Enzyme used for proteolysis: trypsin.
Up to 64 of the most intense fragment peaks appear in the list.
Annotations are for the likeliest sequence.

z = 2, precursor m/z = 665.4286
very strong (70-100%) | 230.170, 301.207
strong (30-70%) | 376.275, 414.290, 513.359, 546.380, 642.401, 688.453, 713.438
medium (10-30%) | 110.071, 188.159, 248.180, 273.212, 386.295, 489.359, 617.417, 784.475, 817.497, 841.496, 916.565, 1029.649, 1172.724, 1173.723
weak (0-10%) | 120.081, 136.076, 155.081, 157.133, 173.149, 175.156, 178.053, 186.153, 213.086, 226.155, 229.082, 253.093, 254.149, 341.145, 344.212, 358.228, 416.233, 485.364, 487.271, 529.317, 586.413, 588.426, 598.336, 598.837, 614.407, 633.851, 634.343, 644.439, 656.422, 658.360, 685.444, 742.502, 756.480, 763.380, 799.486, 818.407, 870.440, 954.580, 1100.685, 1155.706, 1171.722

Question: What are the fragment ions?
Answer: 376.275: y1+ +K(tmt), 489.359: y2+ +L, 546.380: y3+ +G, 617.417: y4+ +A, 688.453: y5+ +A, 817.497: y6+ +E, 916.565: y7+ +V, 1029.649: y8+ +I, 301.207: b1+ +(tmt)-A, 414.290: b2+ +I, 513.359: b3+ +V, 642.401: b4+ +E, 713.438: b5+ +A, 784.475: b6+ +A, 841.496: b7+ +G, 954.580: b8+ +L, 799.486: y6-H2O+, 273.212: a1+, 386.295: a2+, 485.364: a3+, 614.407: a4+, 685.444: a5+, 756.480: a6+, 656.422: precursor-H2O++, 230.170: intact tag

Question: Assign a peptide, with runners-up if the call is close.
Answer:
1. (tmt)-AIVEAAGLK(tmt) (prob. 99%)

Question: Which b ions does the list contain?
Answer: b1, b2, b3, b4, b5, b6, b7 and b8.

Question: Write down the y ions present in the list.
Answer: y1, y2, y3, y4, y5, y6, y7 and y8.